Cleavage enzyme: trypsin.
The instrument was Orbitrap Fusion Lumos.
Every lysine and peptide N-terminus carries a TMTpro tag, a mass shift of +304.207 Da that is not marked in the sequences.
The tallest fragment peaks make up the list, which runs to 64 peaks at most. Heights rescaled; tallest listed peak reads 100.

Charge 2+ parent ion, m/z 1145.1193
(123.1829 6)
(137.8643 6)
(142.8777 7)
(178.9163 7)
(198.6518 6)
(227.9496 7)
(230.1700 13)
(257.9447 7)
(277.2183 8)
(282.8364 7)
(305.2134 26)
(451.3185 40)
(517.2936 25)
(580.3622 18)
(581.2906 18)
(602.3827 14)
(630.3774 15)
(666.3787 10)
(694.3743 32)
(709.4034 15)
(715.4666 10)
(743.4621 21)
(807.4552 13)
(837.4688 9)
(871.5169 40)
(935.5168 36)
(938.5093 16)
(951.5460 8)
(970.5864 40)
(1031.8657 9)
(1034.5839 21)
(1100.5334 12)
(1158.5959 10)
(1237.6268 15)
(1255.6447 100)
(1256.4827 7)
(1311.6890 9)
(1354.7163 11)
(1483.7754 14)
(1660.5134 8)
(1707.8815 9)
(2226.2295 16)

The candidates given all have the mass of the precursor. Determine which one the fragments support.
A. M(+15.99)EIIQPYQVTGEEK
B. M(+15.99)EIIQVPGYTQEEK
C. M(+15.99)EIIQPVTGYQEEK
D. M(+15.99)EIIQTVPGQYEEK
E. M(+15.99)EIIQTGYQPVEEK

B, peptide M(+15.99)EIIQVPGYTQEEK. b and y ions matched in the spectrum: 8 for A, 13 for B, 10 for C, 8 for D and 8 for E.

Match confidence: almost certain
Peak assignments: 305.21 [tag ion] | 451.32 [y1] | 517.29 [b2-CH4SO] | 580.36 [y2] | 581.29 [b2] | 630.38 [b3-CH4SO] | 666.38 [a3] | 694.37 [b3] | 709.40 [y3] | 743.46 [b4-CH4SO] | 807.46 [b4] | 837.47 [y4] | 871.52 [b5-CH4SO] | 935.52 [b5] | 938.51 [y5] | 970.59 [b6-CH4SO] | 1034.58 [b6] | 1158.60 [y7] | 1237.63 [y8-H2O] | 1255.64 [y8] | 1354.72 [y9]